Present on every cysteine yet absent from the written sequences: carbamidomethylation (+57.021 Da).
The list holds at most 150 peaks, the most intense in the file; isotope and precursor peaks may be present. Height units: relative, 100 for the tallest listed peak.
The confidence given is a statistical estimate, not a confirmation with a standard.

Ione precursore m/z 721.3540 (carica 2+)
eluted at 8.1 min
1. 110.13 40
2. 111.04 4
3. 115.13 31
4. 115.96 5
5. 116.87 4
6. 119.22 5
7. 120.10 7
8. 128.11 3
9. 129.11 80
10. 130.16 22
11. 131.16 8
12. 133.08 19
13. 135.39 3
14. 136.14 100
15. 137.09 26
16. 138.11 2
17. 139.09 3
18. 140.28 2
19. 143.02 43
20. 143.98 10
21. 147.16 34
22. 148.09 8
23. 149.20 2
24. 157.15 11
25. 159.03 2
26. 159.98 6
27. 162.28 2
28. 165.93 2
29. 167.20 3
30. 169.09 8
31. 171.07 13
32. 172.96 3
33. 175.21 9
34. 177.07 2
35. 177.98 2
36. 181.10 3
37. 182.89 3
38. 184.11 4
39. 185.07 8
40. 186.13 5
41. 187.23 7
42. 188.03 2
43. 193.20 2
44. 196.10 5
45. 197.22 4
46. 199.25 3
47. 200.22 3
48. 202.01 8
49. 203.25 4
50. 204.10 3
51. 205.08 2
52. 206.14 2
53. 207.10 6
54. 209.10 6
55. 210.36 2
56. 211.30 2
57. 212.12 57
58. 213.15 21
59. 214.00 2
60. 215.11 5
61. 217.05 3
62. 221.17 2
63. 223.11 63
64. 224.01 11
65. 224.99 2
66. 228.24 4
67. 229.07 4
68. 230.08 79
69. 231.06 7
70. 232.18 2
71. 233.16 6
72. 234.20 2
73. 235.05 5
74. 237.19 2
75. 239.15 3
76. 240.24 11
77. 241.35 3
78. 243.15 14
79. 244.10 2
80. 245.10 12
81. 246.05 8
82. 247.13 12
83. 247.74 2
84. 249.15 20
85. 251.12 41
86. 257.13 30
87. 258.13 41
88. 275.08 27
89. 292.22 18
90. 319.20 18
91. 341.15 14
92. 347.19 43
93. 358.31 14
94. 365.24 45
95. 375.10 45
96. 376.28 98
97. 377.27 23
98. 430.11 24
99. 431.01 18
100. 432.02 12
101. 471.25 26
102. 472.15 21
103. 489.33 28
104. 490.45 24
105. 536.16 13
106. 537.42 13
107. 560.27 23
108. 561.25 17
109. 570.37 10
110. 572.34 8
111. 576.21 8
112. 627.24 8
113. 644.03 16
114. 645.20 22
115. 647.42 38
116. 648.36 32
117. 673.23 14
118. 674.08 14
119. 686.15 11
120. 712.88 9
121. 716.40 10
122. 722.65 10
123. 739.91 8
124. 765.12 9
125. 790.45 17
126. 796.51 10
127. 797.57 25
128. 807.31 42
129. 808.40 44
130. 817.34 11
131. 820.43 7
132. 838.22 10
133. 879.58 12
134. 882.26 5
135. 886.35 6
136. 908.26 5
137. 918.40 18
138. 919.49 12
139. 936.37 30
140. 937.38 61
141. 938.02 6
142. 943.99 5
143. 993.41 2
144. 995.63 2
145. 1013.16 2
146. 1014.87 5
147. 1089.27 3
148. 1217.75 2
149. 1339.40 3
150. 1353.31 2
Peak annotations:
| m/z | ion |
|---|---|
| 147.16 | y1 |
| 275.08 | y2 |
| 376.28 | y3 |
| 489.33 | y4 |
| 560.27 | y5 |
| 647.42 | y6 |
| 807.31 | y7 |
| 936.37 | y8 |
| 686.15 | y12²⁺ |
| 143.02 | b2 |
| 230.08 | b3 |
| 882.26 | b8 |
| 129.11 | y1-H2O |
| 257.13 | y2-H2O |
| 471.25 | y4-H2O |
| 918.40 | y8-H2O |
| 212.12 | b3-H2O |
| 375.10 | b4-H2O |
| 115.13 | a2 |
| 202.01 | a3 |
| 365.24 | a4 |
| 136.14 | imm(Y) |
| 377.27 | y3+i |
| 919.49 | y8-H2O+i |
Likeliest peptide: AASYIECSALTQK - 0.99
Mods: only the fixed ones | Molecular formula: C61H100N16O22S | Mass error: +1.1 ppm | Cleavages seen: 11 of 12 | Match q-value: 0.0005 | Observed mass: 1440.693 Da | Residues whose order the peaks leave open: Y4-I5

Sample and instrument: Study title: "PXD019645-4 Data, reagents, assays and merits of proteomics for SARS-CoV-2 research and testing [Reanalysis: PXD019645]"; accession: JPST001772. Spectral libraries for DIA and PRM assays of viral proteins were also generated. Digestion enzyme: trypsin. Data were collected on Orbitrap Fusion Lumos. Fragment masses are of low resolution, good to about 0.5 m/z.